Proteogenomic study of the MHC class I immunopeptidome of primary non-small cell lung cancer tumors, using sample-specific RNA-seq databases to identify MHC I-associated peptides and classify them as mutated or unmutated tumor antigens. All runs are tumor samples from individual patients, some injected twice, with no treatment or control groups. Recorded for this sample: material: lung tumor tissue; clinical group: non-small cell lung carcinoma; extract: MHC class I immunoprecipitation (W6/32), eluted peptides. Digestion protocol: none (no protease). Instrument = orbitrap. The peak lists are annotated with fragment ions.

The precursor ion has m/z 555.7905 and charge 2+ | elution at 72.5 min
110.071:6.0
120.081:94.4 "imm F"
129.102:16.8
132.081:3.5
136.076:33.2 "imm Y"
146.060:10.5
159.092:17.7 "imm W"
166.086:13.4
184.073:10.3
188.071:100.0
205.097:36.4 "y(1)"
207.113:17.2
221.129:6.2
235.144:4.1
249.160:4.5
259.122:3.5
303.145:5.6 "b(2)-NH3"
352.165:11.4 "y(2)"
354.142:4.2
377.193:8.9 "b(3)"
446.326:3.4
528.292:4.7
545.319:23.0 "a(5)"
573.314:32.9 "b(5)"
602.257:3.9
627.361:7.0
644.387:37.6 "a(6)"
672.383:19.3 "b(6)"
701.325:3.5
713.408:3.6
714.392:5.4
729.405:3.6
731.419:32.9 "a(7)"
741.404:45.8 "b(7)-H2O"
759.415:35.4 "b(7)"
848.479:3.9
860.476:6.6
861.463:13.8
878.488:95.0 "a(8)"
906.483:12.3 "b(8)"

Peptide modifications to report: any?
No modifications to list.

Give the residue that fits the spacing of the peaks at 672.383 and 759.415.
The peaks are 87.032 apart, matching serine (S) with residue mass 87.032.

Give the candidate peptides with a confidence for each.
{"RYGPVVSFW": "99%"}

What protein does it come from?
Cytochrome P450 20A1 (CYP20A1, Q6UW02), residues 64 to 72.

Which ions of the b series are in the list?
b3, b5, b6, b7 and b8.